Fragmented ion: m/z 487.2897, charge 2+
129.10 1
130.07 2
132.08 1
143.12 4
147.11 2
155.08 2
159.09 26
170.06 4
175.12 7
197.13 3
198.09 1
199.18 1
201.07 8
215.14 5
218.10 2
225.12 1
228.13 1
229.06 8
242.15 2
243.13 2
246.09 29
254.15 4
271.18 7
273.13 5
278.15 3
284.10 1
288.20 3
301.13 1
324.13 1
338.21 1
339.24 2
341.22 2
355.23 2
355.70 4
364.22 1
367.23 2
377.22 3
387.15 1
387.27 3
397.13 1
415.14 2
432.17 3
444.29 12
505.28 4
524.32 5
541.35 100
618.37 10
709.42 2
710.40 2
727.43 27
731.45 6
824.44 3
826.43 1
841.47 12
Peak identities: 147.11 -> y(1), 278.15 -> y(2), 377.22 -> y(3), 505.28 -> y(4), 618.37 -> y(5), 731.45 -> y(6), 243.13 -> b(2), 129.10 -> y(1)-H2O, 225.12 -> b(2)-H2O, 338.21 -> b(3)-H2O, 215.14 -> a(2)
Rank 1: ELILQVMK (prob. 0.90)
Molecular formula: C44H80N10O12S | Calculated mass: 972.5678 Da | Bond coverage: 6 of 7 | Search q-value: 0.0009 | Protein match: AAA+ ATPase domain-containing protein (Moth_0638, Q2RKS3) | Location: 1118-1125 | Taxon: Moorella thermoacetica | Neutral mass: 972.565 Da | Order taken from the database: E1-L2
Probable co-eluting peptide: MNWPGVIR (2+), giving 175.12 -> y(1), 246.09 -> b(2), 288.20 -> y(2), 387.27 -> y(3), 432.17 -> b(3), 444.29 -> y(4), 541.35 -> y(5), 727.43 -> y(6), 841.47 -> y(7)

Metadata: Biological source: Moorella thermoacetica ATCC 39073. Conditions of this sample: strain: ATCC 39073. The peptides result from digestion with trypsin. Acquisition details: instrument Orbitrap Fusion Lumos, fragmentation HCD.